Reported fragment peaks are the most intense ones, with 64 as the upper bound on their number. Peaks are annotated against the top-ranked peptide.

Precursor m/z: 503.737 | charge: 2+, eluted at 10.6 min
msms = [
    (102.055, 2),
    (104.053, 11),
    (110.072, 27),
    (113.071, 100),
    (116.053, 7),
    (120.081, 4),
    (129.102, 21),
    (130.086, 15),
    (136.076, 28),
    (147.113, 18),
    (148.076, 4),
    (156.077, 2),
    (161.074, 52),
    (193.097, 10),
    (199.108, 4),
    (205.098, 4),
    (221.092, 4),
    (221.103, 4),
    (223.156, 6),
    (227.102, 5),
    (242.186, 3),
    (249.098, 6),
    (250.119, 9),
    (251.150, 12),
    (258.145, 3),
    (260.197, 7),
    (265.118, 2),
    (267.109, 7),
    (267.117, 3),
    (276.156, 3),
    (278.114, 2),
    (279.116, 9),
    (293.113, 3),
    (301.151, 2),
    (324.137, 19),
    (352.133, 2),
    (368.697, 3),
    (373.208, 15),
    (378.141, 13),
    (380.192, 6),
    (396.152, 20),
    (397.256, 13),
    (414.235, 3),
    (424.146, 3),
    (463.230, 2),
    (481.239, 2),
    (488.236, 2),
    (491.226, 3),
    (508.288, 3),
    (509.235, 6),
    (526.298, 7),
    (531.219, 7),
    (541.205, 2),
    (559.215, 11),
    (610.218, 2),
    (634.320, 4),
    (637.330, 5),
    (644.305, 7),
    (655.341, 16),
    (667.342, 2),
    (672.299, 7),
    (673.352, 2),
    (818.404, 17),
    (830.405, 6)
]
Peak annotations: y1 147.113; y2 260.197; y3 397.256; y4 526.298; y5 655.341; y6 818.404; b2 352.133; b4 610.218; y1-H2O 129.102; y1-NH3 130.086; y2-H2O 242.186; y4-H2O 508.288; y5-H2O 637.330; a1 161.074; a2 324.137; EEH-H2O internal 378.141; EHL internal 380.192; EEH internal 396.152; EEHL internal 509.235; YEEH internal 559.215; immonium E 102.055; immonium M 104.053; immonium H 110.072; immonium Y 136.076
Putative peptide: (cam)-MYEEHLK
P(correct): 0.80
Also possible: M(cam)YEEHLK, 0.10

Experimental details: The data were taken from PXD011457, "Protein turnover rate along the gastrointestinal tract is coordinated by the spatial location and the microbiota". Source organism: Mus musculus. Experimental condition: fraction: SAX fraction pH 3. Protein digestion was performed with trypsin. Fragmentation method: HCD.